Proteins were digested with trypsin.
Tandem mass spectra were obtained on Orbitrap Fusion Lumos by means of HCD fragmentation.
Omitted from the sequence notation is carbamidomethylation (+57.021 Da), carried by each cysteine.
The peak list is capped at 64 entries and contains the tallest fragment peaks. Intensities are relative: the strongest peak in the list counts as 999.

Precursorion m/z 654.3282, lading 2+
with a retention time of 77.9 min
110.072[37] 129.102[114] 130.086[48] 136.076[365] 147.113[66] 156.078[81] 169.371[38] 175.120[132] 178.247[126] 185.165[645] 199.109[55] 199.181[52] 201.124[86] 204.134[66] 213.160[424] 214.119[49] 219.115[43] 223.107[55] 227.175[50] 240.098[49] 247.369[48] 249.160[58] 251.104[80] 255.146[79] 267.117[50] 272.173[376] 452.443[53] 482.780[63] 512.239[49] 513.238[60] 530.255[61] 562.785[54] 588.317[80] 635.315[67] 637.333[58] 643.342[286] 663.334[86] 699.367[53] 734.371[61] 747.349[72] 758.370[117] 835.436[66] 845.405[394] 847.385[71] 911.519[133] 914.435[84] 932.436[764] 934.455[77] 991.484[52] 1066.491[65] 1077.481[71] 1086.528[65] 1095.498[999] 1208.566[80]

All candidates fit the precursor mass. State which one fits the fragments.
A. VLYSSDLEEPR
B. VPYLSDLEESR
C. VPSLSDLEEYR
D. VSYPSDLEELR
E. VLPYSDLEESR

Best fit: A

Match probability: 99%
Fragment matches: 1095.498 y9 | 932.436 y8 | 185.165 a2 | 213.160 b2 | 845.405 y7 | 272.173 y2 | 136.076 imm Y | 643.342 y5 | 175.120 y1 | 758.370 y6 | 251.104 internal YS | 255.146 y2-NH3 | 1077.481 y9-H2O | 530.255 y4 | 223.107 internal YS-CO